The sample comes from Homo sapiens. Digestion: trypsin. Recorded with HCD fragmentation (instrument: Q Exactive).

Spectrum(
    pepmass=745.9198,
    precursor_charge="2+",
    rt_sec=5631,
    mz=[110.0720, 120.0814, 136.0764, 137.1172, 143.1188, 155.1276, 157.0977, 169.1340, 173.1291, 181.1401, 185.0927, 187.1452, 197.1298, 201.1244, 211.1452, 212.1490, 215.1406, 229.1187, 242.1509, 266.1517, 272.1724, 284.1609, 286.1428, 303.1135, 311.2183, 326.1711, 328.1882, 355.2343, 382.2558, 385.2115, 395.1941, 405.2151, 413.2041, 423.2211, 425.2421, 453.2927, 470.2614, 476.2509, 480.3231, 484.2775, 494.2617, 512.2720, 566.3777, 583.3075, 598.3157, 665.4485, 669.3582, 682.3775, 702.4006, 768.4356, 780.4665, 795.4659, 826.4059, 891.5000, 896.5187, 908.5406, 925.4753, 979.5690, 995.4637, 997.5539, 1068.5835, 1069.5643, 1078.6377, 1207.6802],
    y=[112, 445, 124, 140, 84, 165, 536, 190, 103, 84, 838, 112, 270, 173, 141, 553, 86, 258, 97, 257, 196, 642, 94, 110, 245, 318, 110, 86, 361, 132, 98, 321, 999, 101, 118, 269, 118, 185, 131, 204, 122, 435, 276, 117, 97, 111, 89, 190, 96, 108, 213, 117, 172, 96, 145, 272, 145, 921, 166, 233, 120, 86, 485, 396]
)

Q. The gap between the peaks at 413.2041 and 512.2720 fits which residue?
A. Gap 99.0679: valine (V), residue mass 99.0684.

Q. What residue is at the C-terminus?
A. Lysine (K).

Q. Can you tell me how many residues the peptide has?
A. 15 amino acid residues.

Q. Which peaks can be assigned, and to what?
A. 155.1276: y1 +K[+8.0142] | 212.1490: y2 +G | 311.2183: y3 +V | 382.2558: y4 +A | 453.2927: y5 +A | 566.3777: y6 +L | 665.4485: y7 +V | 780.4665: y8 +D | 908.5406: y9 +Q | 979.5690: y10 +A | 1078.6377: y11 +V | 1207.6802: y12 +E | 702.4006: y14^2 +PV | 185.0927: b2 +SP | 284.1609: b3 +V | 413.2041: b4 +E | 512.2720: b5 +V | 583.3075: b6 +A | 137.1172: y1-18 | 891.5000: y9-17 | 266.1517: b3-18 | 395.1941: b4-18 | 494.2617: b5-18 | 157.0977: a2 | 385.2115: a4 | 484.2775: a5 | 169.1340: int. PV-28 | 197.1298: int. PV | 201.1244: int. VE-28 | 229.1187: int. VE | 242.1509: int. AAV | 326.1711: int. PVE | 328.1882: int. VEV | 355.2343: int. VLAA | 425.2421: int. PVEV

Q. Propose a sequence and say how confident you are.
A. {"SPVEVAQDVLAAVGK[+8.0142]": 0.99}